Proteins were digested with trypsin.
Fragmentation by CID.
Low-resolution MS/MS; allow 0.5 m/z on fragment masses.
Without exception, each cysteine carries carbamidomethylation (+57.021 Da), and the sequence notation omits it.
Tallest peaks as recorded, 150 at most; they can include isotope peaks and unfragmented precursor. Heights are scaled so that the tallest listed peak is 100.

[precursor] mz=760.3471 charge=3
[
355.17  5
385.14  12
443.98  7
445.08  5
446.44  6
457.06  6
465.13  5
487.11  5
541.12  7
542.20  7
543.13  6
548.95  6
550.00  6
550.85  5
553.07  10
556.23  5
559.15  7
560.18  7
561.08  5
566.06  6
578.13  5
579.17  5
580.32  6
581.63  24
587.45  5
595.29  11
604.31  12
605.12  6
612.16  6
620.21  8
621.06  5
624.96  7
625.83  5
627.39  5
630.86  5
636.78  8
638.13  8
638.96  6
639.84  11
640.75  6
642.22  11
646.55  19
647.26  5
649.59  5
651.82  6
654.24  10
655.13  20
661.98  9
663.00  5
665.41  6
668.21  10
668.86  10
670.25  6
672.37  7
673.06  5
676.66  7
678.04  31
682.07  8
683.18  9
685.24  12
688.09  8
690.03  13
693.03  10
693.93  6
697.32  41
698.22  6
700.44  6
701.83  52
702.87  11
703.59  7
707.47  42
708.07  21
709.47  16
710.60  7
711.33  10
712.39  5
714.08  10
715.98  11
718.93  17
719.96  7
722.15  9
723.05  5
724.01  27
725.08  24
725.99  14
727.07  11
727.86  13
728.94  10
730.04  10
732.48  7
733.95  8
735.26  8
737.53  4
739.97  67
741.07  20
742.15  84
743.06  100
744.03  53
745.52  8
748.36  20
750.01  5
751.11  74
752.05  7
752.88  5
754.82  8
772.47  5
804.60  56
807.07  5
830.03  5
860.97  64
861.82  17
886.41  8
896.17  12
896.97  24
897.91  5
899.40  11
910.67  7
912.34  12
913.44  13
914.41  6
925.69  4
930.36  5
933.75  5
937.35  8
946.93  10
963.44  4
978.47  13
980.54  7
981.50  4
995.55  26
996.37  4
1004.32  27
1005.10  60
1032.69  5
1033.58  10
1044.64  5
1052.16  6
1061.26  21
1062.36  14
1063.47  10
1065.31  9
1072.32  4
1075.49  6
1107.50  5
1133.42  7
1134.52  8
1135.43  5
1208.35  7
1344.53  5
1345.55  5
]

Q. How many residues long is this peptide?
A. The peptide is 21 residues long.

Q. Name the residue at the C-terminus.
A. R = arginine.

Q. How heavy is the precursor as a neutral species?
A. Computed: 2278.019 Da. Method: (m/z − 1.00728) × 3.

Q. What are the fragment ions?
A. y10 2+ at 604.31; y11 2+ +E at 668.86; y12 2+ +G at 697.32; y14 2+ +VD at 804.60; y15 2+ +L at 860.97; y17 2+ +TA at 946.93; y18 2+ +D at 1004.32; y19 2+ +I at 1061.26; b7 at 672.37; b9 +VD at 886.41; b19 2+ or y18-H2O 2+ at 995.55

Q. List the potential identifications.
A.
1. SAIDTALVDGECNTMEKPGDR: 99%

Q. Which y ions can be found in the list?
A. y10, y11, y12, y14, y15, y17, y18 and y19.

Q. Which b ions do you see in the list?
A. b7 and b9.

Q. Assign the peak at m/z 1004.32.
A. The annotation at m/z 1004.32 is y18 2+, which stands for the last 18 residues (DTALVDGECNTMEKPGDR), charge 2+.